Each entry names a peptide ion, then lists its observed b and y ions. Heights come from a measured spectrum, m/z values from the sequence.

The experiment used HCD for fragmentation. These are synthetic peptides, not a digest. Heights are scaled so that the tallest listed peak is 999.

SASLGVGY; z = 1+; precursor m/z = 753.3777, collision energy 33
159.076;343 <b2>, 182.081;283 <y1>, 239.103;999 <y2>, 246.108;760 <b3>, 338.171;164 <y3>,
359.193;45 <b4>, 416.214;745 <b5>, 508.277;164 <y5>, 515.282;209 <b6>, 572.304;75 <b7>,
595.309;75 <y6>

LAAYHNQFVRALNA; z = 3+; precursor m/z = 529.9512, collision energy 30
185.128;629 <b2>, 204.098;80 <y2>, 256.166;250 <b3>, 399.698;20 <b7²⁺>, 544.320;120 <y5>,
585.312;450 <y10²⁺>, 600.817;130 <b10²⁺>, 636.336;200 <b11²⁺>, 643.389;130 <y6>, 666.844;200 <y11²⁺>,
692.878;130 <b12²⁺>, 737.881;999 <y13²⁺>, 749.899;170 <b13²⁺>, 790.457;170 <y7>, 918.516;90 <y8>,
1032.558;200 <y9>, 1169.617;20 <y10>

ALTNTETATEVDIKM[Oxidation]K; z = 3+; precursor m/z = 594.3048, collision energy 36
147.113;170 <y1>, 185.128;999 <b2>, 268.167;250 <y4²⁺>, 286.176;190 <b3>, 294.148;729 <y2>,
325.681;110 <y5²⁺>, 375.215;150 <y6²⁺>, 422.243;769 <y3>, 490.260;190 <y8²⁺>, 525.779;120 <y9²⁺>,
535.327;679 <y4>, 576.302;290 <y10²⁺>, 650.354;819 <y5>, 691.348;190 <y12²⁺>, 731.357;40 <b7>,
748.369;80 <y13²⁺>, 749.423;609 <y6>, 798.893;50 <y14²⁺>, 878.465;490 <y7>, 979.513;669 <y8>,
1050.550;440 <y9>, 1151.598;380 <y10>, 1280.640;110 <y11>, 1381.688;40 <y12>

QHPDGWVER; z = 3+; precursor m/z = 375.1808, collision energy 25
175.119;260 <y1>, 202.119;110 <y3²⁺>, 266.125;90 <b2>, 295.158;20 <y4²⁺>, 304.162;679 <y2>,
361.156;30 <b6²⁺>, 403.230;999 <y3>, 429.709;50 <y7²⁺>, 478.204;10 <b4>, 535.226;110 <b5>,
589.309;40 <y4>, 646.331;60 <y5>, 721.305;110 <b6>, 761.358;30 <y6>, 858.410;70 <y7>

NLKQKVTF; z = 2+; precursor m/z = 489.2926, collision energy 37
166.086;999 <y1>, 228.134;200 <b2>, 267.134;809 <y2>, 356.229;559 <b3>, 366.202;50 <y3>,
375.729;200 <y6²⁺>, 406.753;50 <b7²⁺>, 432.271;60 <y7²⁺>, 484.288;160 <b4>, 494.297;250 <y4>,
612.383;120 <b5>, 622.356;160 <y5>, 711.451;90 <b6>, 750.451;470 <y6>, 863.535;40 <y7>

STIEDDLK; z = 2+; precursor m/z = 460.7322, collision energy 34
147.113;450 <y1>, 189.087;440 <b2>, 260.197;829 <y2>, 366.692;50 <y6²⁺>, 375.224;210 <y3>,
490.251;320 <y4>, 619.293;999 <y5>, 732.377;919 <y6>, 833.425;70 <y7>

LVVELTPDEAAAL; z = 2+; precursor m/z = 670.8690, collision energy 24
132.102;397 <y1>, 203.139;999 <y2>, 213.160;436 <b2>, 274.176;128 <y3>, 312.228;179 <b3>,
441.271;269 <b4>, 554.355;512 <b5>, 655.403;551 <b6>, 686.336;576 <y7>, 787.383;243 <y8>,
900.467;26 <y9>, 996.525;372 <b9>, 1029.510;26 <y10>, 1067.562;538 <b10>, 1128.578;26 <y11>,
1138.599;564 <b11>, 1209.636;167 <b12>

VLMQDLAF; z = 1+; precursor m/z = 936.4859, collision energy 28
213.160;569 <b2>, 237.123;70 <y2>, 344.200;270 <b3>, 472.259;200 <b4>, 587.286;999 <b5>,
593.293;150 <y5>, 700.370;360 <b6>, 724.333;100 <y6>, 771.407;320 <b7>

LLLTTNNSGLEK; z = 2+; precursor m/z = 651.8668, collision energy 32
147.113;50 <y1>, 227.175;999 <b2>, 276.155;50 <y2>, 340.259;80 <b3>, 389.239;20 <y3>,
431.717;30 <y8²⁺>, 441.307;40 <b4>, 446.261;90 <y4>, 482.241;40 <y9²⁺>, 533.293;120 <y5>,
538.783;30 <y10²⁺>, 647.336;120 <y6>, 761.379;250 <y7>, 862.427;579 <y8>, 963.474;959 <y9>,
1076.558;789 <y10>, 1189.642;70 <y11>

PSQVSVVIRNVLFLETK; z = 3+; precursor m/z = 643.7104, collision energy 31
147.113;170 <y1>, 185.092;250 <b2>, 248.160;410 <y2>, 313.151;230 <b3>, 377.203;80 <y3>,
412.219;90 <b4>, 490.287;110 <y4>, 499.251;20 <b5>, 540.812;60 <b10²⁺>, 560.330;30 <y9²⁺>,
590.346;80 <b11²⁺>, 616.872;40 <y10²⁺>, 637.356;140 <y5>, 646.888;50 <b12²⁺>, 666.406;90 <y11²⁺>,
697.388;20 <b7>, 715.940;70 <y12²⁺>, 720.422;60 <b13²⁺>, 750.440;100 <y6>, 759.456;679 <y13²⁺>,
808.990;509 <y14²⁺>, 873.020;519 <y15²⁺>, 916.536;999 <y16²⁺>, 963.551;30 <y8>, 1179.684;20 <b11>,
1232.736;20 <y10>, 1292.769;20 <b12>, 1331.805;20 <y11>, 1517.905;20 <y13>